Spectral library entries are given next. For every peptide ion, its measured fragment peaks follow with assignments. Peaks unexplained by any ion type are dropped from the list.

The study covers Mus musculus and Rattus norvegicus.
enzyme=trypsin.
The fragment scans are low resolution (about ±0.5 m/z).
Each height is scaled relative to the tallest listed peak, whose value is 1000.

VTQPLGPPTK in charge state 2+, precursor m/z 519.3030
BEGIN PEAKS
183.01 22 = b2-H2O
200.98 26 = b2
311.15 121 = b3-H2O
329.05 42 = b3
410.39 349 = y8-H2O^2
419.32 171 = y8^2
442.19 219 = y4
443.20 40 = y4 iso1
499.35 197 = y5
510.45 617 = precursor-H2O^2
539.23 73 = b5
578.36 26 = b6-H2O
579.32 28 = b6-NH3
596.34 124 = b6
597.32 26 = b6 iso1
709.38 1000 = y7
710.39 119 = y7 iso1
820.41 32 = y8-NH3
837.52 163 = y8
838.44 18 = y8 iso1
891.43 20 = b9
END PEAKS
Match probability: 99%

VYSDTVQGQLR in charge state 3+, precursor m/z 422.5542
BEGIN PEAKS
175.14 35 = y1
235.02 151 = a2
263.13 68 = b2
388.13 183 = b7-H2O^2
397.25 114 = b7^2
473.33 196 = y4
474.29 26 = y4 iso1
502.35 1000 = y9^2
END PEAKS
Match probability: 95%

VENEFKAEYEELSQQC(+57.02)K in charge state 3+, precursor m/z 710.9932
BEGIN PEAKS
229.16 60 = b2
307.12 142 = y2
417.21 106 = y3-H2O
435.18 158 = y3
472.16 93 = b4
546.26 122 = y4-NH3
563.37 330 = y4
564.31 51 = y4 iso1
592.99 87 = y9^2
619.29 110 = b5
620.53 191 = b10^2
633.35 161 = y5-NH3
648.43 114 = y10-H2O^2
650.34 1000 = y5
651.39 244 = y5 iso1
685.08 782 = b11^2
692.67 178 = y11^2
719.44 86 = a6
741.65 635 = b12^2
746.40 70 = y6-NH3
747.43 92 = b6
763.53 157 = y6
764.54 100 = y6 iso1
784.95 276 = b13^2
830.67 171 = y13^2
848.81 212 = b14^2
892.55 116 = y7
913.28 632 = b15^2
947.41 118 = b8
952.28 595 = y15^2
992.93 775 = b16^2
1368.57 104 = b11
1369.60 62 = b11 iso1
END PEAKS
Match probability: 99%

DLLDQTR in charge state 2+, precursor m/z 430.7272
BEGIN PEAKS
201.12 304 = a2
211.06 34 = b2-H2O
229.20 260 = b2
276.24 72 = y2
324.17 50 = b3-H2O
404.31 36 = y3
405.17 11 = y3 iso1
421.58 537 = precursor-H2O^2
519.29 565 = y4
585.31 41 = b5
632.36 1000 = y5
END PEAKS
Match probability: 95%

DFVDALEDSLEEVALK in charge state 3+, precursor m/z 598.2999
BEGIN PEAKS
235.17 145 = a2
260.22 133 = y2
263.09 171 = b2
331.29 170 = y3
362.14 97 = b3
430.35 119 = y4
477.28 38 = b4
496.78 49 = b9^2
502.43 125 = y9^2
530.25 56 = b5-H2O
544.31 442 = b10-H2O^2
548.20 119 = b5
553.25 240 = b10^2
559.52 205 = y5
566.90 281 = y10^2
623.45 66 = y11^2
658.96 201 = y12^2
661.31 305 = b6
670.35 89 = y6-H2O
688.34 915 = y6
716.37 250 = y13^2
731.82 312 = b13^2
756.93 187 = y14-H2O^2
758.38 79 = b14-H2O^2
765.95 1000 = y14^2
767.29 941 = b14^2
790.35 114 = b7
801.39 81 = y7
823.87 405 = b15^2
888.57 29 = y8
905.35 58 = b8
974.37 200 = b9-H2O
992.42 180 = b9
1003.49 60 = y9
1363.58 90 = b12
1533.61 39 = b14
END PEAKS
Match probability: 99%

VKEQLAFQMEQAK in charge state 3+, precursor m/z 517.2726
BEGIN PEAKS
346.16 59 = y3
357.28 39 = b3
367.74 177 = y6^2
408.86 209 = b7^2
441.38 703 = y7^2
472.88 344 = b8^2
475.38 306 = y4
476.68 189 = y8^2
485.25 95 = b4
533.56 137 = y9^2
538.49 115 = b9^2
598.33 204 = b5
599.51 22 = b5 iso1
606.29 1000 = y5
607.45 223 = y5 iso1
669.44 450 = b6
670.40 85 = b6 iso1
702.31 135 = b12^2
734.34 503 = y6
735.43 57 = y6 iso1
881.48 268 = y7
882.57 112 = y7 iso1
END PEAKS
Match probability: 99%